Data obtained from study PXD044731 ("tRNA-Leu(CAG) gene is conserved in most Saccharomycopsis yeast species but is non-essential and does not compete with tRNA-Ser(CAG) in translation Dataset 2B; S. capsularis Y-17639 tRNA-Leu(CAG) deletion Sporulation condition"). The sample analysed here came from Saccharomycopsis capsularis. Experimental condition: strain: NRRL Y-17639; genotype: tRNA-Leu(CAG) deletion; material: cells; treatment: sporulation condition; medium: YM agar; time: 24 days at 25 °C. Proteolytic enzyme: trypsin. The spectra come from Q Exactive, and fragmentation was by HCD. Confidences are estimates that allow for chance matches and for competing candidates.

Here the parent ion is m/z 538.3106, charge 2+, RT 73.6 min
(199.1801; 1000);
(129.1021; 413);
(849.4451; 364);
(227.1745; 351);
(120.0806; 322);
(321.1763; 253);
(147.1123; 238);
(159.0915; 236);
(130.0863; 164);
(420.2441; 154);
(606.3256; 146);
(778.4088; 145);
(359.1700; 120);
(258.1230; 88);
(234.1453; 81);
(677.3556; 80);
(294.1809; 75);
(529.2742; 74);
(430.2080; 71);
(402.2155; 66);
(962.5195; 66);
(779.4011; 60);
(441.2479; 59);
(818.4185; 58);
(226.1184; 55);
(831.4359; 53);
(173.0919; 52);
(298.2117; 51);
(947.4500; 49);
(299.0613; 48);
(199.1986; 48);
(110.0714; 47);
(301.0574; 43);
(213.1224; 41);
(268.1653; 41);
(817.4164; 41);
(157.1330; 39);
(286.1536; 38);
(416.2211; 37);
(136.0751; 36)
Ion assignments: y1+ = 147.1123 | y2+ = 234.1453 | y3+ = 321.1763 | y4+ = 420.2441 | y5+ = 606.3256 | y6+ = 677.3556 | y7+ = 778.4088 | y8+ = 849.4451 | y9+ = 962.5195 | b2+ = 227.1745 | b3+ = 298.2117 | y1-H2O+ = 129.1021 | y1-NH3+ = 130.0863 | y8-H2O+ = 831.4359 | y8-H2O++ = 416.2211 | a2+ = 199.1801 | internal AT = 173.0919 | internal AW = 258.1230 | internal WV = 286.1536 | internal TAW = 359.1700 | internal ATAW = 430.2080 | W immonium = 159.0915
Shortlist:
1. ILATAWVSSK (99%)
Modifications: none
Precursor error: -0.6 ppm
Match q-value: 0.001
Neutral mass: 1074.607 Da